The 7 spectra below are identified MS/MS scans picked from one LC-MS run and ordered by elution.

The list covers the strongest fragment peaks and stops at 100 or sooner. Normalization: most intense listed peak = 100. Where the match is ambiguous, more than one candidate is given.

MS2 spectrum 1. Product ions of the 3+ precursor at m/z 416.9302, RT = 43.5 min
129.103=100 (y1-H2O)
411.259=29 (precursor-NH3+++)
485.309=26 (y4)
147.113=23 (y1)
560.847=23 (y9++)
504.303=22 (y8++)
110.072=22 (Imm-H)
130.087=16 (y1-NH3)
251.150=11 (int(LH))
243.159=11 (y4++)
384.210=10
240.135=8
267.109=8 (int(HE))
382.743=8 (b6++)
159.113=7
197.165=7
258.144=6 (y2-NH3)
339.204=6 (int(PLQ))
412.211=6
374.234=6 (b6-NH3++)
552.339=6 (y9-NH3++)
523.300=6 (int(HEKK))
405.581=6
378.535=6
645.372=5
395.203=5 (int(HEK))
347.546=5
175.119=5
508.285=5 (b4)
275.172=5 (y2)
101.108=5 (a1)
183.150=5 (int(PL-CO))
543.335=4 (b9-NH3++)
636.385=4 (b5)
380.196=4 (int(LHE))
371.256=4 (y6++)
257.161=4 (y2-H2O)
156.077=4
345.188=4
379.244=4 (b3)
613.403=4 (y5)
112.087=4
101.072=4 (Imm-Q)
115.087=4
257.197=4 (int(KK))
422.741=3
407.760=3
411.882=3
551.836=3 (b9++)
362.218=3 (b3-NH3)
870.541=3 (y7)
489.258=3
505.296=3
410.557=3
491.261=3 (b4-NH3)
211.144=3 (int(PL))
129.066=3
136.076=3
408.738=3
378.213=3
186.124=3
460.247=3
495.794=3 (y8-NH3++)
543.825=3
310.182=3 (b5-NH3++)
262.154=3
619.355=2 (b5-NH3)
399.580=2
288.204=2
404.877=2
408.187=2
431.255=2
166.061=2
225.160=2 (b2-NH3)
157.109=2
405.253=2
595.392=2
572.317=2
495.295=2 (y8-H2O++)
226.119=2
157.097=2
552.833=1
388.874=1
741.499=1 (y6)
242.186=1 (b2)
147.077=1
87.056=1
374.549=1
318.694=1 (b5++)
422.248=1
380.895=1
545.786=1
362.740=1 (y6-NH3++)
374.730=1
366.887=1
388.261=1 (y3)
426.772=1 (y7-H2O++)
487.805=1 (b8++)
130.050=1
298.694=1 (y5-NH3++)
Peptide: KLHEKKPLQK, 0.90
Protein: Serine/threonine-protein kinase Nek1 (NEK1, Q96PY6)
Residues the ladder does not order: none

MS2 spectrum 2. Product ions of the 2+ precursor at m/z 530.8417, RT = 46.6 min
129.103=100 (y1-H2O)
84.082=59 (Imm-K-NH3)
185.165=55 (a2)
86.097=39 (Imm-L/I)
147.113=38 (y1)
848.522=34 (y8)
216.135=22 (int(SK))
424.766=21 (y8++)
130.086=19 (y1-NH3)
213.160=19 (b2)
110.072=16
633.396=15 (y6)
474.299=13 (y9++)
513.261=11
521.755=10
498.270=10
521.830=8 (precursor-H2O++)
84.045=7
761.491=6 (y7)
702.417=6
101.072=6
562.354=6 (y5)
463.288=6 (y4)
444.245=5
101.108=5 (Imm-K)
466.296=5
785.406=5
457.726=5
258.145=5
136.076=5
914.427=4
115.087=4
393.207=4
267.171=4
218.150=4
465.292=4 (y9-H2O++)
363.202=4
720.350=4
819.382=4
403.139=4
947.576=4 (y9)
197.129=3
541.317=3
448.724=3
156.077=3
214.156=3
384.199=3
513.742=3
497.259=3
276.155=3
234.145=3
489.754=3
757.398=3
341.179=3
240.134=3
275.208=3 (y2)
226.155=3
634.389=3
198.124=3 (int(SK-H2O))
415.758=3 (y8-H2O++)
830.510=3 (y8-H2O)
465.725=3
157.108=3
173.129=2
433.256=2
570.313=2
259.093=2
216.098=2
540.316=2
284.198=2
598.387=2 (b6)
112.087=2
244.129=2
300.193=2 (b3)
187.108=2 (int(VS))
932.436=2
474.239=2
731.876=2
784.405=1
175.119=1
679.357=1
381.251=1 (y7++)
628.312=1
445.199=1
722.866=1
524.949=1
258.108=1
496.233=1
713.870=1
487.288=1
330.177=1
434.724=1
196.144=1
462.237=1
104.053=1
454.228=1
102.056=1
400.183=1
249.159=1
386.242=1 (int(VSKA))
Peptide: IVSKAVTSKK, 0.99
Protein: DNA topoisomerase 2-alpha (TOP2A, P11388)
Residues the ladder does not order: T7-S8

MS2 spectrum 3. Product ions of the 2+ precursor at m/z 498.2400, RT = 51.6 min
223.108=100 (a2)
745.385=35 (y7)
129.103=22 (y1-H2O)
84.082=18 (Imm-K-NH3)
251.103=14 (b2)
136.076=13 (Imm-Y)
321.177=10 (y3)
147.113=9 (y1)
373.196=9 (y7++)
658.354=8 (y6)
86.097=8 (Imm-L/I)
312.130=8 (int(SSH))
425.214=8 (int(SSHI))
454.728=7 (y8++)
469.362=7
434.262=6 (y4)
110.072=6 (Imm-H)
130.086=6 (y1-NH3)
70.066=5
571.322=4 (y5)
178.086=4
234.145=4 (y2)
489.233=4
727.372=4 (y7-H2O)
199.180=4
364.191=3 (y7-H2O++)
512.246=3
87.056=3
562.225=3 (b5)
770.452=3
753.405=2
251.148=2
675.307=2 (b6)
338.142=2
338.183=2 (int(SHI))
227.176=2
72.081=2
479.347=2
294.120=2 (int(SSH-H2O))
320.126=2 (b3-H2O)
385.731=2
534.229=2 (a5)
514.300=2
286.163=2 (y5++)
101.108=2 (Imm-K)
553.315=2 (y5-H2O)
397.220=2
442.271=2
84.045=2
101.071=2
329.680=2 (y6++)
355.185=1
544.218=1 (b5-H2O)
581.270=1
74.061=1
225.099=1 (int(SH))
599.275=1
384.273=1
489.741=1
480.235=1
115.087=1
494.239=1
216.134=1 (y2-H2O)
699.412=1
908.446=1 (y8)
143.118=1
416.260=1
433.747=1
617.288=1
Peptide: SYSSHISSK, 0.90
Residues the ladder does not order: none

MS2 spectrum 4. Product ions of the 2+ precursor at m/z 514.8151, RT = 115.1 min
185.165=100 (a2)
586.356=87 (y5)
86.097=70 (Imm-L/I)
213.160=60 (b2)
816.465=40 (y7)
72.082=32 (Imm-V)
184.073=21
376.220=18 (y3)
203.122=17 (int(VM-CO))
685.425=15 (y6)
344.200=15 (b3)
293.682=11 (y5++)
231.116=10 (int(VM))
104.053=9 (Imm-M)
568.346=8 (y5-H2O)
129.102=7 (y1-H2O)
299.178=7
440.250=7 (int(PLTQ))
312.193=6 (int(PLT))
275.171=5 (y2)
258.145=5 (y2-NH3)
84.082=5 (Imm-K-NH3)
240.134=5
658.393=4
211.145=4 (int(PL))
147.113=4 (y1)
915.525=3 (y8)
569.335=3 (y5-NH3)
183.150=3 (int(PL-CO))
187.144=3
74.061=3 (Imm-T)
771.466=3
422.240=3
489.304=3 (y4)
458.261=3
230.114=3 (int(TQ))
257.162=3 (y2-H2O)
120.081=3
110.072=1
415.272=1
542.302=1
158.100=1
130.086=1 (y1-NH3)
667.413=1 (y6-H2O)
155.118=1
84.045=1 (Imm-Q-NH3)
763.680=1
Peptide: LVMVPLTQK, 0.99
Protein: Germ cell nuclear acidic protein (GCNA, Q96QF7)
Residues the ladder does not order: none

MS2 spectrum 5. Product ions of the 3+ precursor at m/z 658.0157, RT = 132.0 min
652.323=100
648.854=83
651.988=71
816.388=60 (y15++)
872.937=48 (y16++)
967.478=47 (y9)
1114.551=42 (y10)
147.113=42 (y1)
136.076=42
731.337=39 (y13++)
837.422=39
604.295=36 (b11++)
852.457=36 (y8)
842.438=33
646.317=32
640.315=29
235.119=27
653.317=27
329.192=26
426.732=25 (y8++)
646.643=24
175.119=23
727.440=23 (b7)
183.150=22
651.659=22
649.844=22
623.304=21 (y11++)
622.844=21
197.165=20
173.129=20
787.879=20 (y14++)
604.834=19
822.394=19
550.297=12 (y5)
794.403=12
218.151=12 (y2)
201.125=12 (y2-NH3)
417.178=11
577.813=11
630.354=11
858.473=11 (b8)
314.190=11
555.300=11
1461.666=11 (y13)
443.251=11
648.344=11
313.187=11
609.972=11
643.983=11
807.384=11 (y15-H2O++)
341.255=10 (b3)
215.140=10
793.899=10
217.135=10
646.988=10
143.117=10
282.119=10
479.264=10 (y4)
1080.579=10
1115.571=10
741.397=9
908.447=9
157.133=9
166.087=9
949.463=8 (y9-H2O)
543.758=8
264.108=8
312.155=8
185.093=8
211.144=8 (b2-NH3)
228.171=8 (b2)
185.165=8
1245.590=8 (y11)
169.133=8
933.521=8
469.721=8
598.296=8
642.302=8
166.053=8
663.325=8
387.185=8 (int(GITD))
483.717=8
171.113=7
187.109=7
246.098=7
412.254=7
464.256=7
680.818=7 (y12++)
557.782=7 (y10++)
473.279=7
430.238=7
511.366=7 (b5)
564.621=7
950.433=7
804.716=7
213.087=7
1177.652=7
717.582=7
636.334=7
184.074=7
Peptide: KVLGITDMFDSSKANFAK, 0.99
Protein: Glia-derived nexin (SERPINE2, P07093)
Residues the ladder does not order: K1-V2, S12-K13, N15-F16

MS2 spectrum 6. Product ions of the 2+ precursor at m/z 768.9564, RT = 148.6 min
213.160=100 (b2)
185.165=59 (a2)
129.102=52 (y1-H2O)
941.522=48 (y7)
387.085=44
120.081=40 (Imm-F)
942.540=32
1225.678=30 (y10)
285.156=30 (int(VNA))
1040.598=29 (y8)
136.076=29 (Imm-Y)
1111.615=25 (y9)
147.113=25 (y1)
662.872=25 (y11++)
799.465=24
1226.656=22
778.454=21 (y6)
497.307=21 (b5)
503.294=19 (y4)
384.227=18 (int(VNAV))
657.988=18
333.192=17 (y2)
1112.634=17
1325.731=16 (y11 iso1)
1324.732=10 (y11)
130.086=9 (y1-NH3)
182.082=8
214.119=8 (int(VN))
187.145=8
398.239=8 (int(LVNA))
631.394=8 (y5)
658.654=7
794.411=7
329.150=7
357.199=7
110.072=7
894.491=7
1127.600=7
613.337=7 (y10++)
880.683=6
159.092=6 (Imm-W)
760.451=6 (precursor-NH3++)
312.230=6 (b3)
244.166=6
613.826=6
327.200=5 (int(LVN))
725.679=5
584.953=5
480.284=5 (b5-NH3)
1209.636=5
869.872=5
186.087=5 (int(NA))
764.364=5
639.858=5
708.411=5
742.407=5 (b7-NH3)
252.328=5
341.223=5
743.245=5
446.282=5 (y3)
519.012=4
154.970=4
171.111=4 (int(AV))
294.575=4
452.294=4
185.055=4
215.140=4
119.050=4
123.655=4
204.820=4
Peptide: VLVNAVYFKGLWK, 0.99
Protein: Glia-derived nexin (SERPINE2, P07093)
Residues the ladder does not order: V1-L2

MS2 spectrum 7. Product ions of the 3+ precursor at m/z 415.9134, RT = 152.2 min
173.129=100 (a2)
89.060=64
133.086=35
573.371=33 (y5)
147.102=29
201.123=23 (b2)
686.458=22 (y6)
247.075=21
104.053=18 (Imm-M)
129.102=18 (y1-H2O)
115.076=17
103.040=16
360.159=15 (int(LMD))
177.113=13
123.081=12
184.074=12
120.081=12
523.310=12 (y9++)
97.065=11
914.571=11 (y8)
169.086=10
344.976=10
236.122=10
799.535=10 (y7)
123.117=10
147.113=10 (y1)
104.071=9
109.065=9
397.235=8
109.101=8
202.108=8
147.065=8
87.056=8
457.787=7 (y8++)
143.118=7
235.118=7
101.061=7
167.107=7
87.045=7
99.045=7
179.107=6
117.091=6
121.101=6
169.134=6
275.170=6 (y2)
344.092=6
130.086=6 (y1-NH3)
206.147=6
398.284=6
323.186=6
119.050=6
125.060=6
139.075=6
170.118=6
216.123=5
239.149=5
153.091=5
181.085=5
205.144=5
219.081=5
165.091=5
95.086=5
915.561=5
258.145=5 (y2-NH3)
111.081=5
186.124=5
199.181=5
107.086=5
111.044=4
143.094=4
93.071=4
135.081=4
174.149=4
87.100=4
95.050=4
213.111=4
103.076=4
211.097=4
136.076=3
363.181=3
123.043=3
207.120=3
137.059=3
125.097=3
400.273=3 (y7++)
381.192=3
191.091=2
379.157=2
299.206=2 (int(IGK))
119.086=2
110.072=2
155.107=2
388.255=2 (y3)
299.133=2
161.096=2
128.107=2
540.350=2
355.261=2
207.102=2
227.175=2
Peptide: SLMDIIGKLQK, 0.99
Protein: Unconventional myosin-XVI (MYO16, Q9Y6X6)
Residues the ladder does not order: S1-L2, G7-K8

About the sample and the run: The sample comes from Homo sapiens. The sample: material: glioblastoma cell line cells. Fragmentation = HCD.